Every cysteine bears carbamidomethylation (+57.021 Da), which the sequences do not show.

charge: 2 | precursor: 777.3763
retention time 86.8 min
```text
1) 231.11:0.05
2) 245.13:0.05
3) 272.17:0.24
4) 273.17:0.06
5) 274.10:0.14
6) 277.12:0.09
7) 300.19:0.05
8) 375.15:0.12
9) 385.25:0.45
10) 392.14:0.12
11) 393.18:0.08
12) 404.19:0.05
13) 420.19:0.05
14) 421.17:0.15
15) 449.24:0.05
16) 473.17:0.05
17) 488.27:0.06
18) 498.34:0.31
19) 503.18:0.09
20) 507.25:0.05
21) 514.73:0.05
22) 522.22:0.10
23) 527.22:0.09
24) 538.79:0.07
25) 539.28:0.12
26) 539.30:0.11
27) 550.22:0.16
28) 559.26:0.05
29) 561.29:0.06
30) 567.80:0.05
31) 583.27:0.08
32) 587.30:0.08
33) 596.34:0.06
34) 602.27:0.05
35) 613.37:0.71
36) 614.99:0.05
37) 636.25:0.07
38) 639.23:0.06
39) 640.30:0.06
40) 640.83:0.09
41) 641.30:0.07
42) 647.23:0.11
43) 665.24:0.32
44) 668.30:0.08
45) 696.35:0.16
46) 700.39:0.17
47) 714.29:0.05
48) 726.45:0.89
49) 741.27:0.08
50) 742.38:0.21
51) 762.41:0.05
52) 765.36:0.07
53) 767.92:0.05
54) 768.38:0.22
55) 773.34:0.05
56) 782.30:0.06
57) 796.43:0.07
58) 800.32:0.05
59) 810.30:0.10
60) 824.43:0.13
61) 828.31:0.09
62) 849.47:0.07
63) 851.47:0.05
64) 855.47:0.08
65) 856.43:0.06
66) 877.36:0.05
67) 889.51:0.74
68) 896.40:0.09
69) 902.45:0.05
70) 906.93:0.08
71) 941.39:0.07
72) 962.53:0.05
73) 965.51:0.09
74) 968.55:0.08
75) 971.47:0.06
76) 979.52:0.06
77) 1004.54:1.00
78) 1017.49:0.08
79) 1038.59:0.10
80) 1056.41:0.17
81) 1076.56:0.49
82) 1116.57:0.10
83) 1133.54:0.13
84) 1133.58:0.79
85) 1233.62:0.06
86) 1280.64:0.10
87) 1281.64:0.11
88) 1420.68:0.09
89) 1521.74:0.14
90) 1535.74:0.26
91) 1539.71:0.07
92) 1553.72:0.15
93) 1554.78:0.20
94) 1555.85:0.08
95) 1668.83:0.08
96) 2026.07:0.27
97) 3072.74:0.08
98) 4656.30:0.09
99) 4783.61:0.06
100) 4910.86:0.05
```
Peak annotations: y2 +PR at 272.17; y3 +L at 385.25; y4 +L at 498.34; y5 +D at 613.37; y6 +L at 726.45; y7 +Y at 889.51; y8 +D at 1004.54; y9 +E at 1133.58; y10 +F at 1280.64; y10(2+) at 640.83; b3 +SGE at 274.10; b4 +F at 421.17; b5 +E at 550.22; b6 +D at 665.24; b7 +Y at 828.31; b8 +L at 941.39; b9 +D at 1056.41; y5-NH3 at 596.34; y9-NH3 at 1116.57; y11-H2O(2+) at 696.35; b6-H2O at 647.23; b7-H2O at 810.30; a4 at 393.18; a5 at 522.22; p-H2O(2+) at 768.38; internal EF at 277.12; internal FED at 392.14; y10+i at 1281.64
Possible peptides:
- SGEFEDYLDLLPR: 99%
PTMs: none | Molecular formula: C70H104N16O24 | Theoretical neutral mass: 1552.7409 Da | Error: -1.9 ppm | Matched intensity: 55% | Measured neutral mass: 1552.738 Da

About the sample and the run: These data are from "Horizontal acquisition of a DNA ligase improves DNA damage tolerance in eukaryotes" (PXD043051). The sample was obtained from Adineta vaga. Conditions of this sample: material: whole animal soluble protein extract. The proteins had been digested by trypsin. Acquisition was done on timsTOF Pro.